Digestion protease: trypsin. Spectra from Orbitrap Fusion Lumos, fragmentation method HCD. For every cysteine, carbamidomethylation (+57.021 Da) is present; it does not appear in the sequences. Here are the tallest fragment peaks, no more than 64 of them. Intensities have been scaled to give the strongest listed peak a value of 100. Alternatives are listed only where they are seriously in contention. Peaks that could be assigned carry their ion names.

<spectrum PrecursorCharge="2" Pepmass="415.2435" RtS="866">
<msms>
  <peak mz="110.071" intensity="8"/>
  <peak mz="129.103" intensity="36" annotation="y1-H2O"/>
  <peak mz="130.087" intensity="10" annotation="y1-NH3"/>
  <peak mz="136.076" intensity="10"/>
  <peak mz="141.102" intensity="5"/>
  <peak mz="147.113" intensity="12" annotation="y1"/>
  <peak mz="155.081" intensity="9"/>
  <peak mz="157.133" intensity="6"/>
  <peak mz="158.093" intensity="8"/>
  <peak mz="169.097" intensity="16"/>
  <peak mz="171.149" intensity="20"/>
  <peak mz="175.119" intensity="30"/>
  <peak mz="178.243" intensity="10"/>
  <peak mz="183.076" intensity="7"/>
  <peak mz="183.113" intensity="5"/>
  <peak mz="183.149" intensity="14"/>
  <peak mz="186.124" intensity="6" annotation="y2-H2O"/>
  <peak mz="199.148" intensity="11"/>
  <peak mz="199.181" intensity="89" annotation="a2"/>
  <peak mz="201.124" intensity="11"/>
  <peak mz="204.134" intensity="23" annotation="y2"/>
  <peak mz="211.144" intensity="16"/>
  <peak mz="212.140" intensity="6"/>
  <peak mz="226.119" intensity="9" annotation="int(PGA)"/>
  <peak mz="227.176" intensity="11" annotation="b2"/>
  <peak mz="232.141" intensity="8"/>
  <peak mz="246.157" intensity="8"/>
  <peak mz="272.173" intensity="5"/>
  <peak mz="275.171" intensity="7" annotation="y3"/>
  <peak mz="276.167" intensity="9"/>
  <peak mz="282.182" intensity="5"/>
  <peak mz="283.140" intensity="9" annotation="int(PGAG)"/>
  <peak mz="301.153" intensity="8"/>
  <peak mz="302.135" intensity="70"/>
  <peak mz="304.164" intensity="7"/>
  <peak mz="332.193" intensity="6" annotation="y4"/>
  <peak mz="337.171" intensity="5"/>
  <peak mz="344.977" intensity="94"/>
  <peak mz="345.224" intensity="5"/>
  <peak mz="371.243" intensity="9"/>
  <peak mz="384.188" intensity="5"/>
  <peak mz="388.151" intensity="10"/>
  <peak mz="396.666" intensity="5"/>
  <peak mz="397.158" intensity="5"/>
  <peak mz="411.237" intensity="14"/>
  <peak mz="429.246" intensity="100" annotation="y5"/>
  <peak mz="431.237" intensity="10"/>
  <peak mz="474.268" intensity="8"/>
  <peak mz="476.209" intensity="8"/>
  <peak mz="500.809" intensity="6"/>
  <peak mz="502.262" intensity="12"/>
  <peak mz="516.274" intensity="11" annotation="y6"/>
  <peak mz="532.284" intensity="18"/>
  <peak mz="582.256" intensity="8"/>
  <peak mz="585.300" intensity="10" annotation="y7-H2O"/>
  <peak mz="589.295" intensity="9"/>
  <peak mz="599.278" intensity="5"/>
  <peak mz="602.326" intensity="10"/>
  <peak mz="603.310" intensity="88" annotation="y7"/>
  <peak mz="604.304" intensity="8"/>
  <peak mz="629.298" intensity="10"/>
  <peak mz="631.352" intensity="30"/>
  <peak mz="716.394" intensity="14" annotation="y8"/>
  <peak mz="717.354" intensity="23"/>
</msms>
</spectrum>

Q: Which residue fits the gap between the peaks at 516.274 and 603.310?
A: Here the gap is 87.036, a match for serine (S) with its residue mass of 87.032.

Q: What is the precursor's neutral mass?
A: The neutral mass is 828.472 Da, from (m/z − 1.00728) × 2.

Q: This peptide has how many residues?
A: It contains 9 residues.

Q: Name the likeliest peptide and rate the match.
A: LISSPGAGK - secure

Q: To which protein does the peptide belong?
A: Hydrogenase accessory protein HypB (Moth_2180, Q2RGH0), residues 28 to 36; it is shared, with other genes numbering 1.